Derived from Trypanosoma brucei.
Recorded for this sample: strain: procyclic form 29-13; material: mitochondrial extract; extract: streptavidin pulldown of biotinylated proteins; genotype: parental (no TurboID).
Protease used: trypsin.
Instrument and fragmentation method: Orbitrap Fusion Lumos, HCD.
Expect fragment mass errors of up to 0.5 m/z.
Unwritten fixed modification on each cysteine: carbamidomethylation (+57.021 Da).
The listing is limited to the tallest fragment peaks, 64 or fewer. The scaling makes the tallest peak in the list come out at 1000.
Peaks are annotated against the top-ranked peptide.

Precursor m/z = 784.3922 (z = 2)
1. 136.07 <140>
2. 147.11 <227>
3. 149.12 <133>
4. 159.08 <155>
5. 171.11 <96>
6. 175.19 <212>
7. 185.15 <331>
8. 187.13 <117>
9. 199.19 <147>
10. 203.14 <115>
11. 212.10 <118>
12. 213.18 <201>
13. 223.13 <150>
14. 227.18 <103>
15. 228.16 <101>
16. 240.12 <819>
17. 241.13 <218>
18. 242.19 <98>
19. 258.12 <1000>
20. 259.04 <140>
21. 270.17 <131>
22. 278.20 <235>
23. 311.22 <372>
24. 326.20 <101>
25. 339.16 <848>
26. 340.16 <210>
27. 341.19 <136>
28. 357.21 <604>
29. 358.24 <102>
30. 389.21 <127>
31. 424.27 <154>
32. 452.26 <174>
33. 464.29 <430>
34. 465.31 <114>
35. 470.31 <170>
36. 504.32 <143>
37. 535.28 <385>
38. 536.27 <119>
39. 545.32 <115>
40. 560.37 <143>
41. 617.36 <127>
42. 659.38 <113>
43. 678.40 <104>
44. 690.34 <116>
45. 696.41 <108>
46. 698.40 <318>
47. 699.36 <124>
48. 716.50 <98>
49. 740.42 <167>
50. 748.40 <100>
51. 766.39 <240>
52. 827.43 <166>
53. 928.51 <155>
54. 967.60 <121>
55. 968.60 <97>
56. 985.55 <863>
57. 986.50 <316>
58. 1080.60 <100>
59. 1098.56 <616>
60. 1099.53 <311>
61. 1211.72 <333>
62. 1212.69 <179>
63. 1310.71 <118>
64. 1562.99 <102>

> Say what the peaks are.
mz,ion
147.11,y1
278.20,y2
464.29,y4
535.28,y5
698.40,y6
827.43,y7
928.51,y8
985.55,y9
1098.56,y10
1211.72,y11
1310.71,y12
258.12,b2
357.21,b3
470.31,b4
389.21,y3-H2O
240.12,b2-H2O
339.16,b3-H2O
452.26,b4-H2O
136.07,immonium Y
358.24,b3 iso1
465.31,y4 iso1
536.27,y5 iso1
699.36,y6 iso1
986.50,y9 iso1
1099.53,y10 iso1
1212.69,y11 iso1

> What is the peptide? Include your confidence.
EQVILGTEYAGEMK (secure, 99%)

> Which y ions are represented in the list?
y1, y2, y4, y5, y6, y7, y8, y9, y10, y11 and y12.

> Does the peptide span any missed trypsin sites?
No.

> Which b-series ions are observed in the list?
b2, b3 and b4.